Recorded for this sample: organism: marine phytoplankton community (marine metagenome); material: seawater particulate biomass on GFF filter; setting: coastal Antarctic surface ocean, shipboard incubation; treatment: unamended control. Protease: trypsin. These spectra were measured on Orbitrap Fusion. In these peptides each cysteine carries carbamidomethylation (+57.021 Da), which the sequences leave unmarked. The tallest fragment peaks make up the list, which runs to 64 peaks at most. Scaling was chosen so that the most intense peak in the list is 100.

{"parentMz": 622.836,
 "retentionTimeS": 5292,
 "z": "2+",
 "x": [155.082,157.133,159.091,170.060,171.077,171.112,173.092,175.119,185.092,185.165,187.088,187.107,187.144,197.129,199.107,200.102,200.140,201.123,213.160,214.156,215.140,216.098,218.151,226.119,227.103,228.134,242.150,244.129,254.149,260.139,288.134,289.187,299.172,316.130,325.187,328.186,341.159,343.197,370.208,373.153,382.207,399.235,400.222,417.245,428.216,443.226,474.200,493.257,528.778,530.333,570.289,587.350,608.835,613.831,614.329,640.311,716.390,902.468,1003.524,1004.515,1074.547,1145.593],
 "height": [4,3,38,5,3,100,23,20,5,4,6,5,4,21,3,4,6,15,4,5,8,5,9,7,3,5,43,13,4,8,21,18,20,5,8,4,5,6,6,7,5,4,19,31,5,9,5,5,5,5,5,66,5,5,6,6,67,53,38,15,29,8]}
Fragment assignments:
- 218.151: y2 +AK
- 289.187: y3 +A
- 417.245: y4 +Q
- 530.333: y5 +I
- 587.350: y6 +G
- 716.390: y7 +E
- 902.468: y8 +W
- 1003.524: y9 +T
- 1074.547: y10 +A
- 171.112: b2 +LG
- 242.150: b3 +A
- 343.197: b4 +T
- 200.140: y2-H2O
- 201.123: y2-NH3
- 399.235: y4-H2O
- 400.222: y4-NH3
- 443.226: y8-NH3 2+
- 493.257: y9-H2O 2+
- 528.778: y10-H2O 2+
- 325.187: b4-H2O
- 640.311: b6-H2O
- 214.156: a3
- 613.831: parent-H2O 2+
- 614.329: parent-NH3 2+
- 155.082: AT-H2O internal
- 173.092: AT internal
- 200.102: QA internal
- 260.139: TW-CO internal
- 288.134: TW internal
- 299.172: GIQ internal
- 316.130: WE internal
- 370.208: GIQA internal
- 373.153: WEG internal
- 428.216: EGIQ internal
- 474.200: TWEG internal
- 159.091: immonium W
Hits: {"LGATWEGIQAAK": "70%", "LAGTWEGIQAAK": "5%"}